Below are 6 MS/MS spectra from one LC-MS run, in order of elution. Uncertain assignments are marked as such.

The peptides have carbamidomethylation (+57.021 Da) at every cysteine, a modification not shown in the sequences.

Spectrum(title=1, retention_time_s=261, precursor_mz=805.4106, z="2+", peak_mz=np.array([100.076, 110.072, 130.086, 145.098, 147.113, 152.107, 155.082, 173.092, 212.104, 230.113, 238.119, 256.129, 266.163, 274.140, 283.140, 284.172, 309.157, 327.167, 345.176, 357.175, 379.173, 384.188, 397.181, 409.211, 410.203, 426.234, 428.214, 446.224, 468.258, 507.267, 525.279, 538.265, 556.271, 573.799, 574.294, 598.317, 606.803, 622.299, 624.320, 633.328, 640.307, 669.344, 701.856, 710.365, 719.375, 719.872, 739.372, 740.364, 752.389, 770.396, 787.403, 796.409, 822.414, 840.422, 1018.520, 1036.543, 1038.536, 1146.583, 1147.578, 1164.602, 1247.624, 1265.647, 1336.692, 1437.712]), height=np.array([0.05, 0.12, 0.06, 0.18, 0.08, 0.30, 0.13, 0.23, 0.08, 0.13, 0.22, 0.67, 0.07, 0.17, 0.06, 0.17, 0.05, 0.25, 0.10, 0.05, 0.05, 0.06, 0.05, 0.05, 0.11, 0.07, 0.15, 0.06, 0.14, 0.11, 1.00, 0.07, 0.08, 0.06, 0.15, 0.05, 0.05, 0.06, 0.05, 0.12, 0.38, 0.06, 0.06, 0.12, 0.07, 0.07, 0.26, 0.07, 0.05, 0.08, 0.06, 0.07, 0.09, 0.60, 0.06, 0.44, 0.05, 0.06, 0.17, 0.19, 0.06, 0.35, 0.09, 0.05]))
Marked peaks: 147.113 [y1 +K]; 284.172 [y2 +H]; 468.258 [y4 +PS]; 525.279 [y5 +G]; 640.307 [y6 +D]; 739.372 [y7 +V]; 840.422 [y8 +T]; 1036.543 [y9 +K[Crotonyl]]; 1164.602 [y10 +Q]; 1265.647 [y11 +T]; 633.328 [y11^2]; 1336.692 [y12 +A]; 719.375 [y13^2 +T]; 173.092 [b2 +AT]; 274.140 [b3 +T]; 345.176 [b4 +A]; 446.224 [b5 +T]; 770.396 [b7 +QK[Crotonyl]]; 130.086 [y1-NH3]; 266.163 [y2-H2O]; 507.267 [y5-H2O]; 622.299 [y6-H2O]; 822.414 [y8-H2O]; 1018.520 [y9-H2O]; 1146.583 [y10-H2O]; 1147.578 [y10-NH3]; 573.799 [y10-H2O^2]; 1247.624 [y11-H2O]; 624.320 [y11-H2O^2]; 710.365 [y13-H2O^2]; 155.082 [b2-H2O]; 256.129 [b3-H2O]; 327.167 [b4-H2O]; 428.214 [b5-H2O]; 556.271 [b6-H2O]; 752.389 [b7-H2O]; 145.098 [a2]; 796.409 [prec-H2O^2]; 212.104 [internal TQ-H2O]; 230.113 [internal TQ]; 379.173 [internal GPSH]; 426.234 [internal TQK[Crotonyl]]; 110.072 [H immonium]; 719.872 [y13^2 M+1]
Plausible peptides: {"ATTATQK[Crotonyl]TVDGPSHK": "90%"}
Mods: crotonylation on K7 | Molecular formula: C68H112N20O25 | Backbone bonds with an ion: 12 of 14 | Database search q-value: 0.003 | Organism: Escherichia coli

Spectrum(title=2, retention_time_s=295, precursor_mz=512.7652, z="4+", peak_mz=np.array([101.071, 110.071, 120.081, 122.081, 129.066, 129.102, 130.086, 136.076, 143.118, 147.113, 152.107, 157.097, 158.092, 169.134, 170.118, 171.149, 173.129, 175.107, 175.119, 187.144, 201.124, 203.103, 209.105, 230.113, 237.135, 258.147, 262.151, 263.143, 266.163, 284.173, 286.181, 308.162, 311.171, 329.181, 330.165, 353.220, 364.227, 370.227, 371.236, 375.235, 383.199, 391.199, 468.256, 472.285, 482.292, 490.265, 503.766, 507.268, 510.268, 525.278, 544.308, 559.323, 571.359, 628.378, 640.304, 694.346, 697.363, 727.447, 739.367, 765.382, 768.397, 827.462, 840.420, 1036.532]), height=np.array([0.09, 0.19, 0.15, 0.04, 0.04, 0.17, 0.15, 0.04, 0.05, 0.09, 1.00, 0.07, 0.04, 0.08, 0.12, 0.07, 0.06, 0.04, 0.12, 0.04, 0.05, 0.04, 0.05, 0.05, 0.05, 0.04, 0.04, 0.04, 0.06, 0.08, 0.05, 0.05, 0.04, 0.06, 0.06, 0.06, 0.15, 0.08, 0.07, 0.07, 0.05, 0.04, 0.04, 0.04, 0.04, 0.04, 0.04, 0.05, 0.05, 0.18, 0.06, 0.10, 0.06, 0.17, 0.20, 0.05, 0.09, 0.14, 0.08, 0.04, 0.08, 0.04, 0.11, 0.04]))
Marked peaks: 147.113 [y1 +K]; 284.173 [y2 +H]; 468.256 [y4 +PS]; 525.278 [y5 +G]; 263.143 [y5^2]; 640.304 [y6 +D]; 739.367 [y7 +V]; 840.420 [y8 +T]; 203.103 [b2 +TT]; 510.268 [b5 +VHA]; 129.102 [y1-H2O]; 130.086 [y1-NH3]; 266.163 [y2-H2O]; 507.268 [y5-H2O]; 694.346 [b7-H2O]; 765.382 [b8-H2O]; 383.199 [b8-H2O^2]; 175.107 [a2]; 101.071 [Q immonium]; 110.071 [H immonium]
Plausible peptides: {"TTVHATTATQK[Crotonyl]TVDGPSHK": "90%"}
Mods: crotonylation on K11 | Molecular formula: C87H142N26O31 | Backbone bonds with an ion: 9 of 18 | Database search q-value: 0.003 | Organism: Escherichia coli

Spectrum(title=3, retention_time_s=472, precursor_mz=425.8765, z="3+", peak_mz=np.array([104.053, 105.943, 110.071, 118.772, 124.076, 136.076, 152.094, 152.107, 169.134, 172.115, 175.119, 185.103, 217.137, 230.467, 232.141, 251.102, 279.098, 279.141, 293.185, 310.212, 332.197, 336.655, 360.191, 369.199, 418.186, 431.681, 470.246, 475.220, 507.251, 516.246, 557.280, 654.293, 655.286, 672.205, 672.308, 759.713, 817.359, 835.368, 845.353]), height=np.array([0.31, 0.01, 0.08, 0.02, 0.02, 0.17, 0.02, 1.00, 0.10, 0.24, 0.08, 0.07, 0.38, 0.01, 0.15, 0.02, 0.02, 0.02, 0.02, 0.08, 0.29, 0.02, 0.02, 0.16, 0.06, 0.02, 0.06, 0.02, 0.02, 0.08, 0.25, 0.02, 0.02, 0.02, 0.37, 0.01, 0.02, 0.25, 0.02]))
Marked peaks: 175.119 [y1 +R]; 232.141 [y2 +G]; 369.199 [y3 +H]; 185.103 [y3^2]; 470.246 [y4 +T]; 557.280 [y5 +S]; 279.141 [y5^2]; 672.308 [y6 +D]; 336.655 [y6^2]; 835.368 [y7 +Y]; 418.186 [y7^2]; 516.246 [y8^2 +K[Crotonyl]]; 654.293 [y6-H2O]; 655.286 [y6-NH3]; 817.359 [y7-H2O]; 507.251 [y8-H2O^2]; 217.137 [a2]; 251.102 [internal YD-CO]; 279.098 [internal YD]; 310.212 [internal LK[Crotonyl]]; 332.197 [internal K[Crotonyl]Y-CO]; 360.191 [internal K[Crotonyl]Y]; 475.220 [internal K[Crotonyl]YD]; 104.053 [M immonium]; 110.071 [H immonium]; 136.076 [Y immonium]
Plausible peptides: {"MLK[Crotonyl]YDSTHGR": "90%"}
Mods: crotonylation on K3 | Molecular formula: C55H86N16O17S | Backbone bonds with an ion: 8 of 9 | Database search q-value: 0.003 | Organism: Escherichia coli

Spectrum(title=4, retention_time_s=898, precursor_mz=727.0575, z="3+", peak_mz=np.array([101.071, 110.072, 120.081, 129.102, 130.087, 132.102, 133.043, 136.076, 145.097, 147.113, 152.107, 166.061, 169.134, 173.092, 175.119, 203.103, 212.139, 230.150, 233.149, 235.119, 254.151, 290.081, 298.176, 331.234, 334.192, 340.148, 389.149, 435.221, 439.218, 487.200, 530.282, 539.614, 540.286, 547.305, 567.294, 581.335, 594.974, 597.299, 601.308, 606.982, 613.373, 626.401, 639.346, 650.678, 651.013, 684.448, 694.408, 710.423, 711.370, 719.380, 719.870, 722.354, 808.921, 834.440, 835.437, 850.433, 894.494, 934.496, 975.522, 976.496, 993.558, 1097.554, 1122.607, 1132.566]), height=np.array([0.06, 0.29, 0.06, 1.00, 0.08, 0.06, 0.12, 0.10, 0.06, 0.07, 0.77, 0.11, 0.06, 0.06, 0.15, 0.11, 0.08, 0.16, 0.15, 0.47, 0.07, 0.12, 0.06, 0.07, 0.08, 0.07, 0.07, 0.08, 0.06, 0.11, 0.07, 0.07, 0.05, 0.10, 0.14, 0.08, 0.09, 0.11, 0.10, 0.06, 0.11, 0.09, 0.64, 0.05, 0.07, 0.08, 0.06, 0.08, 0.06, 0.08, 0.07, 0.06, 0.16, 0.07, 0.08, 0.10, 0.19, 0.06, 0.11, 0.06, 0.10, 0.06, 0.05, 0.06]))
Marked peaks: 132.102 [y1 +L]; 233.149 [y2 +T]; 334.192 [y3 +T]; 1132.566 [y10]; 808.921 [y15^2]; 975.522 [y18^2 +PHV]; 650.678 [y18^3]; 230.150 [b2 +TK]; 934.496 [b9]; 212.139 [b2-H2O]; 719.380 [b14-H2O^2]; 719.870 [b14-NH3^2]; 110.072 [H immonium]; 651.013 [y18^3 M+1]
Plausible peptides: {"TKPHVNVGTIGHVDHGK[Crotonyl]TTL": "40%"}

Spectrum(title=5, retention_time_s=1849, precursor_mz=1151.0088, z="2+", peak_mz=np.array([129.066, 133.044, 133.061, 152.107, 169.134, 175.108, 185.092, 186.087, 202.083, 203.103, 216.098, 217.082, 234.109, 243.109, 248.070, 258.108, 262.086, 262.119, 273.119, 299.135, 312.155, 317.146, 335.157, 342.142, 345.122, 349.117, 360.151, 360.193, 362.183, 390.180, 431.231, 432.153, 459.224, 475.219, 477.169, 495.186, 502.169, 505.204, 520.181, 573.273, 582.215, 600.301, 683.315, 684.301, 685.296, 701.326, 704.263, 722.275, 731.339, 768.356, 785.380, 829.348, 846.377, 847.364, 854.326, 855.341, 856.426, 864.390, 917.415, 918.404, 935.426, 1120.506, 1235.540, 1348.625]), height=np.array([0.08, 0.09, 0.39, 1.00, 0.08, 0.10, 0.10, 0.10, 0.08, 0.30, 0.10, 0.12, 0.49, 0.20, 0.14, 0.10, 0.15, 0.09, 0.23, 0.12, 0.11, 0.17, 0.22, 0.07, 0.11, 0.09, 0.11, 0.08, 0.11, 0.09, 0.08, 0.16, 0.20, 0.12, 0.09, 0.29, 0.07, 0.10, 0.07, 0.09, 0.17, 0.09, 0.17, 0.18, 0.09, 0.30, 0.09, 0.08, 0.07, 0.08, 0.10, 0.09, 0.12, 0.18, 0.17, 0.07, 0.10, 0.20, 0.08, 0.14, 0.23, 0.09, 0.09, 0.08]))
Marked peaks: 133.061 [y1 +N]; 234.109 [y2 +T]; 335.157 [y3 +T]; 495.186 [y4 +C]; 582.215 [y5 +S]; 854.326 [y8 +SNA]; 129.066 [b2 +GA]; 243.109 [b3 +N]; 390.180 [b4 +F]; 505.204 [b5 +D]; 701.326 [b6 +K[Crotonyl]]; 864.390 [b7 +Y]; 935.426 [b8 +A]; 1120.506 [b10 +GQ]; 1235.540 [b11 +D]; 1348.625 [b12 +I]; 216.098 [y2-H2O]; 217.082 [y2-NH3]; 317.146 [y3-H2O]; 683.315 [b6-H2O]; 684.301 [b6-NH3]; 846.377 [b7-H2O]; 847.364 [b7-NH3]; 917.415 [b8-H2O]; 918.404 [b8-NH3]; 362.183 [a4]; 175.108 [internal TT-CO]; 185.092 [internal TT-H2O]; 186.087 [internal AN]; 202.083 [internal SN]; 203.103 [internal TT]; 248.070 [internal SC]; 262.086 [internal CT]; 262.119 [internal NF]; 273.119 [internal SNA]; 312.155 [internal DK[Crotonyl]]; 349.117 [internal SCT]; 360.151 [internal SNAS]; 360.193 [internal K[Crotonyl]Y]; 431.231 [internal K[Crotonyl]YA]; 459.224 [internal FDK[Crotonyl]]; 475.219 [internal DK[Crotonyl]Y]; 133.044 [C(cam) immonium]
Plausible peptides: {"GANFDK[Crotonyl]YAGQDIVSNASCTTN": "90%"}
Mods: crotonylation on K6 | Molecular formula: C96H145N27O37S | Backbone bonds with an ion: 16 of 20 | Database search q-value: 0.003 | Organism: Escherichia coli

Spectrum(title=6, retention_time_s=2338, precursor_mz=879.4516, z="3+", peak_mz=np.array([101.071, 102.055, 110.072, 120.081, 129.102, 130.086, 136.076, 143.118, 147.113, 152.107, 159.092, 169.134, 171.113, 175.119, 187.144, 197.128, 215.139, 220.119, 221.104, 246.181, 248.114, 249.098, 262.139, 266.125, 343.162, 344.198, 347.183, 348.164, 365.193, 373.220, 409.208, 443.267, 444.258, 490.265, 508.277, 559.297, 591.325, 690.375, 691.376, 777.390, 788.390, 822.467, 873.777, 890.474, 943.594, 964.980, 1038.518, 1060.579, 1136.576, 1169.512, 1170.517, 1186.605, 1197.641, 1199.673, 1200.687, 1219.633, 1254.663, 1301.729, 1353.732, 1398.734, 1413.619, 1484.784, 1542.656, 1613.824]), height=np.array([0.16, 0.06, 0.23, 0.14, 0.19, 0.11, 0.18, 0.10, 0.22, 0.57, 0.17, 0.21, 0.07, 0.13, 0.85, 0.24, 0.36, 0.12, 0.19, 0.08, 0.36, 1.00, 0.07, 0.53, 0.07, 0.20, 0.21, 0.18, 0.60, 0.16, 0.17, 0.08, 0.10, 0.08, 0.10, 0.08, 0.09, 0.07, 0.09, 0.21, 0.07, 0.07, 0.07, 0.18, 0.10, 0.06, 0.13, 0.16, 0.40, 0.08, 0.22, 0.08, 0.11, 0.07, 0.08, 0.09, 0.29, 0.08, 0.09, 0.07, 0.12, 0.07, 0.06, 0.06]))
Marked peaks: 175.119 [y1 +R]; 373.220 [y3 +PT]; 444.258 [y4 +A]; 591.325 [y5 +F]; 777.390 [y7 +GE]; 890.474 [y8 +L]; 1060.579 [y9 +K[Acetyl]]; 1197.641 [y10 +H]; 1254.663 [y11 +G]; 1353.732 [y12 +V]; 1484.784 [y13 +M]; 1613.824 [y14 +E]; 964.980 [y17^2 +VTD]; 1038.518 [y18^2 +F]; 1136.576 [y20^2 +PV]; 266.125 [b2 +QH]; 365.193 [b3 +V]; 248.114 [b2-H2O]; 249.098 [b2-NH3]; 347.183 [b3-H2O]; 348.164 [b3-NH3]; 690.375 [b6-H2O]; 101.071 [a1]; 873.777 [prec-NH3^3]; 169.134 [internal VP-CO]; 171.113 [internal LG]; 197.128 [internal VP]; 344.198 [internal PVF]; 443.267 [internal VPVF]; 102.055 [E immonium]; 110.072 [H immonium]; 120.081 [F immonium]; 143.118 [K(ac) immonium]
Plausible peptides: {"QHVPVFVTDEMVGHK[Acetyl]LGEFAPTR": "90%"}
Mods: acetylation on K15 | Molecular formula: C119H182N32O34S | Backbone bonds with an ion: 16 of 22 | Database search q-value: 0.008 | Organism: Escherichia coli

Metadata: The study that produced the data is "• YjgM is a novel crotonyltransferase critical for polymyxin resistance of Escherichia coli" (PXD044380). The sample material stems from Escherichia coli. Sample conditions: material: whole-cell protein; genotype: wild type; extract: crotonyl-lysine peptide enrichment. The peptides result from digestion with trypsin. The measurements used Q Exactive as the mass spectrometer and HCD for fragmentation.